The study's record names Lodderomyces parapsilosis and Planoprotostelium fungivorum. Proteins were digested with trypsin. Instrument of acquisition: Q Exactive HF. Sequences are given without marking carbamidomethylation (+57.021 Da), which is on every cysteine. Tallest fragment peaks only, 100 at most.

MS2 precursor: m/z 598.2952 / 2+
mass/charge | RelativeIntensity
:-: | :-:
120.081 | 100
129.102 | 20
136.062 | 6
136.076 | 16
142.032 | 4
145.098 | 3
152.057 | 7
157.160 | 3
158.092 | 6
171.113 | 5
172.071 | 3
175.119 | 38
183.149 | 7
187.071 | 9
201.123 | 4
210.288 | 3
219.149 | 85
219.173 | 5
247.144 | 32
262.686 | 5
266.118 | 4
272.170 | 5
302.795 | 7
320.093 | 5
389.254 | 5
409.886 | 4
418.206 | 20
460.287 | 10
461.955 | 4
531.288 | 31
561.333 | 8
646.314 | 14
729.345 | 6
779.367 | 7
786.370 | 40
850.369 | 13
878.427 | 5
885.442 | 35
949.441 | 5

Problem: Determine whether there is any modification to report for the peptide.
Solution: Yes, the following: oxidation on M5.

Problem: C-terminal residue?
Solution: R, arginine.

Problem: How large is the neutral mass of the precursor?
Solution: It is 1194.576 Da, since (m/z − 1.00728) × 2 gives that value.

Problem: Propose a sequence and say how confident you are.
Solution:
1. FVVGM[+15.9949]DLGADR - firm, 98%

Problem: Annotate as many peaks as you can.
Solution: 120.081 (imm F), 219.149 (a2), 786.370 (y8-CH4SO), 175.119 (y1), 885.442 (y9-CH4SO), 247.144 (b2), 531.288 (y5), 418.206 (y4), 646.314 (y6), 850.369 (y8), 187.071 (int(AD)), 158.092 (y1-NH3), 949.441 (y9), 320.093 (int(GM[+15.9949]D)), 171.113 (int(LG))

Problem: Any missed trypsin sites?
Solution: Missed sites: 0.